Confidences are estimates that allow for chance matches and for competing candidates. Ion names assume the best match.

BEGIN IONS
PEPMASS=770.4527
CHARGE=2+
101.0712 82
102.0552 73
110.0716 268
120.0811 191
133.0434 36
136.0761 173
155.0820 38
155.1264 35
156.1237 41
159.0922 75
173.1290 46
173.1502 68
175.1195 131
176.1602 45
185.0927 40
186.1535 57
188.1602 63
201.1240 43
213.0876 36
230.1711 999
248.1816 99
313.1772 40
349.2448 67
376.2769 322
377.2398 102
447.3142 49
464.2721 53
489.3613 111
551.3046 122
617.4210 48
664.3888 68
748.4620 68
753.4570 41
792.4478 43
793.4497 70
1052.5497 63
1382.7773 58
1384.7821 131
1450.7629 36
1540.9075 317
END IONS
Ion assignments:
  376.28 y1+
  489.36 y2+
  617.42 y3+
  748.46 y4+
  377.24 b1+
  464.27 b2+
  551.30 b3+
  664.39 b4+
  792.45 b5+
  349.24 a1+
  101.07 imm(Q)
  120.08 imm(F)
  230.17 tag ion
Likeliest peptide: (+229.16)-FSSIQMQLK(+229.16)
Reliability: 0.99
Mods: a TMT 6/10/11-plex tag on the N-terminus and a TMT 6/10/11-plex tag on K9; Mass error: +0.8 ppm; Share of listed intensity explained: 51%; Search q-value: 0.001

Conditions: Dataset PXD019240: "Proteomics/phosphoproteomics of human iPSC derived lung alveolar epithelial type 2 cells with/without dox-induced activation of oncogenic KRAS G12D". Sample from Homo sapiens. Sample details: strain: iPSC line with NKX2-1 GFP and SFTPC tdTomato reporters; material: iPSC-derived alveolar epithelial type 2 cells; genotype: doxycycline-inducible KRAS G12D in AAVS1; extract: whole proteome; tmt mix: doxycycline vs vehicle. Cleavage enzyme: trypsin. Instrument for these spectra: Q Exactive HF-X. Fragment m/z values are singly charged equivalents where a charge could be assigned, and as recorded otherwise.